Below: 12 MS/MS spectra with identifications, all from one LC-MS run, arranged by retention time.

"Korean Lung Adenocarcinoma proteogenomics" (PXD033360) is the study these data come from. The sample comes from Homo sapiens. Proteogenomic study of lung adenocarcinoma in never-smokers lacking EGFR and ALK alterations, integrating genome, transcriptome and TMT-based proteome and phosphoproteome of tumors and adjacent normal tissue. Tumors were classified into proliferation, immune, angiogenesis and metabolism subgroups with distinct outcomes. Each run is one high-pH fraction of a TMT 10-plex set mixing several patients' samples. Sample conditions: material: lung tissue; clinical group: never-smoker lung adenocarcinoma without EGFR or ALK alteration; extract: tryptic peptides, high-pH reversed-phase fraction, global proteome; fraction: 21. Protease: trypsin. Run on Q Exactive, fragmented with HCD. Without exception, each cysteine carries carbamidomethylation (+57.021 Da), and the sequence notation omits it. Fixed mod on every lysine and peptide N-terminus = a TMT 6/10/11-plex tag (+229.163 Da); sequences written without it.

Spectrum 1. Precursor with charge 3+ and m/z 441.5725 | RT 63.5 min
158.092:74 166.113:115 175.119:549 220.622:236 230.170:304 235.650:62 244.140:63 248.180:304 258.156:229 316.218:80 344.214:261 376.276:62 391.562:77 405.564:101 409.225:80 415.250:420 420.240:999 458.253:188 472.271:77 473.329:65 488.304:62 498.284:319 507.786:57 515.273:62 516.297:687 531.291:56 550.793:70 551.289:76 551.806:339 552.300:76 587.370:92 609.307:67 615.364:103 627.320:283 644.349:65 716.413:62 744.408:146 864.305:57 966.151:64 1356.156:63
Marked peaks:
175.12 y1
166.11 y2^2
344.21 b1
415.25 b2
516.30 b3
615.36 b4
744.41 b5
158.09 y1-NH3
644.35 y5-CH4SO
498.28 b3-H2O
316.22 a1
488.30 a3
587.37 a4
716.41 a5
420.24 precursor-CH4SO^3
230.17 whole tag
Call: NATVEM[Oxidation]TRR
ID confidence: 99%
Chemical formula: C50[13C]4H96N17[15N]O18S; Precursor error: -1.4 ppm; Explained intensity: 61%; Cleavages seen: 7 of 8; Source protein: Mothers against decapentaplegic homolog 2 (SMAD2, Q15796); Protein positions: 322-330; Protein's organism: Homo sapiens; Order not shown by the fragments: M6-T7

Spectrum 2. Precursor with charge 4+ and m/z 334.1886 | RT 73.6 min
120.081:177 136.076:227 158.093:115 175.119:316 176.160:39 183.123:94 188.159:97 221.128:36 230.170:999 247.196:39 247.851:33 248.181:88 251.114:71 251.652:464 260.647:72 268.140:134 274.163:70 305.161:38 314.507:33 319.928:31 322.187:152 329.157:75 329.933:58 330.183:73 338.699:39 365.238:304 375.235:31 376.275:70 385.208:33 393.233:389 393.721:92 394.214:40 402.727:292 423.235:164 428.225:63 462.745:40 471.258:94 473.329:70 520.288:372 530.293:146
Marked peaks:
175.12 y1
322.19 y2
423.24 y3
520.29 y4
260.65 y4^2
338.70 y5^2
402.73 y6^2
471.26 y7^2
314.51 y7^3
393.23 b1
530.29 b2
158.09 y1-NH3
305.16 y2-NH3
330.18 y5-NH3^2
393.72 y6-H2O^2
394.21 y6-NH3^2
462.75 y7-NH3^2
365.24 a1
329.93 precursor-NH3^4
120.08 F immonium
136.08 Y immonium
230.17 whole tag
Call: YHQRPTFR
ID confidence: 99%
Chemical formula: C58[13C]4H93N18[15N]O14; Precursor error: -0.1 ppm; Explained intensity: 73%; Cleavages seen: 7 of 7; Source protein: Filamin-B (FLNB, O75369); Protein positions: 66-73; Protein's organism: Homo sapiens; Order not shown by the fragments: none

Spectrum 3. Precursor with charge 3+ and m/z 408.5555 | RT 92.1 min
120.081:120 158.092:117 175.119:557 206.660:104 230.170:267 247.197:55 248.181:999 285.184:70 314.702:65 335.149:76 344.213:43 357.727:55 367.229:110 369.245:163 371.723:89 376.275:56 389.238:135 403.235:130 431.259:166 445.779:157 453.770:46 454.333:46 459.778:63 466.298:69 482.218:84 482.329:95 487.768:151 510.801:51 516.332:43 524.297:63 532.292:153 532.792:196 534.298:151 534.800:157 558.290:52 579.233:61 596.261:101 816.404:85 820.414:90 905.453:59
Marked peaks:
175.12 y1
335.15 y2
482.22 y3
596.26 y4
314.70 b3^2
371.72 b4^2
158.09 y1-NH3
579.23 y4-NH3
482.33 b2-NH3
120.08 F immonium
230.17 whole tag
Call: RLENFCR
ID confidence: 99%
Chemical formula: C49[13C]4H87N16[15N]O14S; Precursor error: +0.2 ppm; Explained intensity: 31%; Cleavages seen: 4 of 6; Source protein: FERM, ARHGEF and pleckstrin domain-containing protein 1 (FARP1, Q9Y4F1); Protein positions: 660-666; Protein's organism: Homo sapiens; Order not shown by the fragments: R1-E3

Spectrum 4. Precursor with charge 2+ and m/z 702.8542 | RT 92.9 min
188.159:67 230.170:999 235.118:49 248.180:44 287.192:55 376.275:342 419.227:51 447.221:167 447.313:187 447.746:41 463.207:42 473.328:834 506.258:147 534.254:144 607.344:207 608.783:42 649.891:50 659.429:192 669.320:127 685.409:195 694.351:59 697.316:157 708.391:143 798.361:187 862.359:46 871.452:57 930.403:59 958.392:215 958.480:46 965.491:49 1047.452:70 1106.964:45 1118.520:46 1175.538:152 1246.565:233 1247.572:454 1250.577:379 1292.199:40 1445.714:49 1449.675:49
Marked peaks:
376.28 y1
447.31 y2
607.34 y3
708.39 y4
871.45 y5
958.48 y6
1118.52 y7
287.19 b1
447.22 b2
534.25 b3
697.32 b4
798.36 b5
958.39 b6
419.23 a2
506.26 a3
669.32 a4
930.40 a6
230.17 whole tag
Call: GCSYTCAK
ID confidence: 99%
Chemical formula: C53[13C]8H99N13[15N]2O18S2; Precursor error: -0.3 ppm; Explained intensity: 51%; Cleavages seen: 7 of 7; Source protein: Stabilin-1 (STAB1, Q9NY15); Protein positions: 1306-1313; Protein's organism: Homo sapiens; Order not shown by the fragments: none

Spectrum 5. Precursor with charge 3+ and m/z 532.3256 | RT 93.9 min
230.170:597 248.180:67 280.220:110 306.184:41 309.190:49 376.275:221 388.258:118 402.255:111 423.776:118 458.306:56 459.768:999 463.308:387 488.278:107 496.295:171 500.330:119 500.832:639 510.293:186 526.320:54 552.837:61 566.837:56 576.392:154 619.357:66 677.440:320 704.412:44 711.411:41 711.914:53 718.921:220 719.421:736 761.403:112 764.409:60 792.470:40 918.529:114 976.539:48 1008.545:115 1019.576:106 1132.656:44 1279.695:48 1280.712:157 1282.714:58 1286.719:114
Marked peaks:
376.28 y1
463.31 y2
576.39 y3
677.44 y4
792.47 y5
1008.55 y7
402.26 b3^2
918.53 b4
459.77 b4^2
1019.58 b5
510.29 b5^2
1132.66 b6
566.84 b6^2
526.32 precursor-H2O^3
230.17 whole tag
Call: KSEDTISK
ID confidence: 99%
Chemical formula: C61[13C]12H126N13[15N]3O22; Precursor error: +0.2 ppm; Explained intensity: 51%; Cleavages seen: 6 of 7; Source protein: Gamma-interferon-inducible protein 16 (IFI16, Q16666); Protein's organism: Homo sapiens; Order not shown by the fragments: S2-E3

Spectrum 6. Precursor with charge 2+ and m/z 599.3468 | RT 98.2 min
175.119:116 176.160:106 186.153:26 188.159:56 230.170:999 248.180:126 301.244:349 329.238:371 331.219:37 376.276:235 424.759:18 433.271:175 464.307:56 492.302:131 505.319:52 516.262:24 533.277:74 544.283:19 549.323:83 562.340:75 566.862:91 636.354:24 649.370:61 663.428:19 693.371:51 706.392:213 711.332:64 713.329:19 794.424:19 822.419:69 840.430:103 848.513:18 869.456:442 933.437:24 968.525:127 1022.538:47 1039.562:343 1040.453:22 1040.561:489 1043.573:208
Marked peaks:
376.28 y1
505.32 y2
562.34 y3
649.37 y4
706.39 y5
869.46 y6
329.24 b1
492.30 b2
549.32 b3
636.35 b4
693.37 b5
822.42 b6
301.24 a1
464.31 a2
794.42 a6
230.17 whole tag
Call: VYGSGEK
ID confidence: 99%
Chemical formula: C48[13C]8H90N10[15N]2O16; Precursor error: -1.4 ppm; Explained intensity: 58%; Cleavages seen: 6 of 6; Source protein: Thioredoxin-interacting protein (TXNIP, Q9H3M7); Protein positions: 20-26; Protein's organism: Homo sapiens; Order not shown by the fragments: none

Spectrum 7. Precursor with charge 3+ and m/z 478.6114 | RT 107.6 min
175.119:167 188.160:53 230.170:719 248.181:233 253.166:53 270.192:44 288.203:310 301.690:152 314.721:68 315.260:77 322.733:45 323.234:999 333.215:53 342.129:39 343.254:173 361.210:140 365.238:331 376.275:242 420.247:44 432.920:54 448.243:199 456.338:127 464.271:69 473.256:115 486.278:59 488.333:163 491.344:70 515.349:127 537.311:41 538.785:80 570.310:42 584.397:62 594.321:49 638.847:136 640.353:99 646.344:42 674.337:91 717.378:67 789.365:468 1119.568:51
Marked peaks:
376.28 y1
323.23 y3^2
537.31 y7^2
361.21 b1
448.24 b2
674.34 b4
789.37 b5
515.35 y2-NH3
314.72 y3-NH3^2
333.22 a1
420.25 a2
646.34 a4
270.19 internal-IR
342.13 internal-PED
230.17 whole tag
Call: MSPEDIRK
ID confidence: 95%
Chemical formula: C56[13C]8H110N14[15N]2O18S; Precursor error: +0.7 ppm; Explained intensity: 54%; Cleavages seen: 5 of 7; Source protein: Mesothelin (MSLN, Q13421); Protein positions: 379-386; Protein's organism: Homo sapiens; Order not shown by the fragments: P3-E4, I6-R7

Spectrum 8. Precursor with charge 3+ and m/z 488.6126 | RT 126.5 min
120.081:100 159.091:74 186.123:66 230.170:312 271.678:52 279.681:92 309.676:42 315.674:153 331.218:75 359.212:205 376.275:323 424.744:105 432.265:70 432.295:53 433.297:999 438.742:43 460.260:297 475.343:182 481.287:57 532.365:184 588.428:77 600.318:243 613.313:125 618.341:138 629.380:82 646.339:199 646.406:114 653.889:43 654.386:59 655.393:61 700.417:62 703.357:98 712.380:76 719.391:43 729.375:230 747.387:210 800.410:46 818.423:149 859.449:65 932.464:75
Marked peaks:
376.28 y1
433.30 y2
532.37 y3
646.41 y4
359.21 b1
460.26 b2
646.34 b3
747.39 b4
818.42 b5
932.46 b6
629.38 y4-NH3
700.42 y5-NH3
729.38 b4-H2O
800.41 b5-H2O
331.22 a1
432.27 a2
618.34 a3
719.39 a4
159.09 W immonium
230.17 whole tag
Call: ETWTANVGK
ID confidence: 99%
Chemical formula: C60[13C]8H108N14[15N]2O19; Precursor error: -1.8 ppm; Explained intensity: 68%; Cleavages seen: 8 of 8; Source protein: Prothrombin (F2, P00734); Protein positions: 509-517; Protein's organism: Homo sapiens; Order not shown by the fragments: none

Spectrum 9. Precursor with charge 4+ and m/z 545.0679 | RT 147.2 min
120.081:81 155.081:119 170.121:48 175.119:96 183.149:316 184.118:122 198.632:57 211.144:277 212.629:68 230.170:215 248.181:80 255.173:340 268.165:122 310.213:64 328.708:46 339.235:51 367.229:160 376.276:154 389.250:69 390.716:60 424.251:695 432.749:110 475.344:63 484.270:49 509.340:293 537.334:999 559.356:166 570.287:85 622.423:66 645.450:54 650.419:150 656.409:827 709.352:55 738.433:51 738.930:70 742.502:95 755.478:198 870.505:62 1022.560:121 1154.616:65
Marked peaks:
175.12 y1
389.25 y3
559.36 y5
656.41 y6
328.71 y6^2
755.48 y7
870.51 y8
367.23 b1
184.12 b1^2
424.25 b2
212.63 b2^2
537.33 b3
650.42 b4
1154.62 y11-CH4SO
339.24 a1
509.34 a3
622.42 a4
155.08 internal-PG
183.15 internal-IP-CO
211.14 internal-IP
268.17 internal-PGI
310.21 internal-PLV
230.17 whole tag
Call: HGLIPLVNSM[Oxidation]DVPGILTR
ID confidence: 90%
Chemical formula: C94[13C]4H166N25[15N]O27S; Precursor error: +8.4 ppm; Explained intensity: 77%; Cleavages seen: 10 of 17; Source protein: Glutamyl-tRNA(Gln) amidotransferase subunit A, mitochondrial (QRSL1, Q9H0R6); Protein positions: 218-235; Protein's organism: Homo sapiens; Order not shown by the fragments: P5-M10, G14-I15, L16-T17

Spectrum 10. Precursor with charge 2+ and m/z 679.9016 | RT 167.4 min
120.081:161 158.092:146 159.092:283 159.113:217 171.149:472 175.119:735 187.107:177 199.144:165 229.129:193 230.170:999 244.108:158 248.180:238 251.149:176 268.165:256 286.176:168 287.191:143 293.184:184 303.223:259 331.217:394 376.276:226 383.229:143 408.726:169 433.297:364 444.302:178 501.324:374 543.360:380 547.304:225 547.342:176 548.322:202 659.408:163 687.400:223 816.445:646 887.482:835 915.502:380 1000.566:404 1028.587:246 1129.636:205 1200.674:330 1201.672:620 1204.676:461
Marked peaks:
175.12 y1
543.36 y5
915.50 y8
1028.59 y9
331.22 b1
444.30 b2
501.32 b3
687.40 b4
816.45 b5
887.48 b6
1000.57 b7
158.09 y1-NH3
229.13 y2-NH3
303.22 a1
659.41 a4
244.11 internal-GW
159.09 W immonium
230.17 whole tag
Call: TLGWEALLAR
ID confidence: 99%
Chemical formula: C60[13C]4H104N15[15N]O16; Precursor error: -2.5 ppm; Explained intensity: 56%; Cleavages seen: 8 of 9; Source protein: Serine/threonine-protein kinase N1 (PKN1, Q16512); Protein positions: 876-885; Protein's organism: Homo sapiens; Order not shown by the fragments: L8-A9

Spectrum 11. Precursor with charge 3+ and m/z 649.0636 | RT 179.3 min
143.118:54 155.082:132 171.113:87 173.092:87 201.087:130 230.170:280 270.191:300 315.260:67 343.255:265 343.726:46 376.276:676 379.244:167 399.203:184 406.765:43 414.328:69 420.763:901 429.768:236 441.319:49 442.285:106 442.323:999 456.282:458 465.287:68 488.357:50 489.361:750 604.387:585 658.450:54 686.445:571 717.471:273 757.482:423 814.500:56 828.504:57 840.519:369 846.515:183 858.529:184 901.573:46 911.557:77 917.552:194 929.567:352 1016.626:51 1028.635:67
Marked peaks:
376.28 y1
489.36 y2
604.39 y3
717.47 y4
846.52 y5
917.55 y6
1016.63 y7
343.26 b1
442.32 b2
686.45 b4
757.48 b5
858.53 b6
929.57 b7
1028.64 b8
828.50 y5-H2O
840.52 b6-H2O
911.56 b7-H2O
315.26 a1
414.33 a2
658.45 a4
901.57 a7
143.12 internal-AV-CO
155.08 internal-AT-H2O
171.11 internal-AV
173.09 internal-AT
201.09 internal-AE
230.17 whole tag
Call: LVPFATAVAELDLK
ID confidence: 99%
Chemical formula: C86[13C]8H155N17[15N]2O24; Precursor error: -0.6 ppm; Explained intensity: 73%; Cleavages seen: 12 of 13; Source protein: Ras GTPase-activating protein 2 (RASA2, Q15283); Protein positions: 374-387; Protein's organism: Homo sapiens; Order not shown by the fragments: P3-F4

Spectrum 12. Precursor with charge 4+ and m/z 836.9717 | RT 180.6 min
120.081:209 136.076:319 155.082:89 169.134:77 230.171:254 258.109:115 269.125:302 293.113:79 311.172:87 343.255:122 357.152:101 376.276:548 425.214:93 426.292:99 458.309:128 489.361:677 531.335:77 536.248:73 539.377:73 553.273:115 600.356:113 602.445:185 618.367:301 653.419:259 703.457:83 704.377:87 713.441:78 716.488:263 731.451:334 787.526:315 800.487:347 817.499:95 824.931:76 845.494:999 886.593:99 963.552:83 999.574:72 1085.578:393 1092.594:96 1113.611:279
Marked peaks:
376.28 y1
489.36 y2
602.45 y3
716.49 y4
787.53 y5
886.59 y6
343.26 b1
531.34 b3
618.37 b4
731.45 b5
845.49 b6
999.57 b8
1113.61 b9
600.36 b4-H2O
713.44 b5-H2O
703.46 a5
817.50 a6
155.08 internal-PG
258.11 internal-QE
269.13 internal-NPG
293.11 internal-EY
311.17 internal-NPV
357.15 internal-NNQ
425.21 internal-NPVN
553.27 internal-PVNNQ
120.08 F immonium
136.08 Y immonium
230.17 whole tag
Call: ISTSLNPGNPVNNQIFLQEYVANLLK
ID confidence: 99%
Chemical formula: C146[13C]8H248N36[15N]2O44; Precursor error: +0.9 ppm; Explained intensity: 78%; Cleavages seen: 13 of 25; Source protein: Exportin-1 (XPO1, O14980); Protein positions: 958-983; Protein's organism: Homo sapiens; Order not shown by the fragments: S2-T3, P7-G8, P10-Y20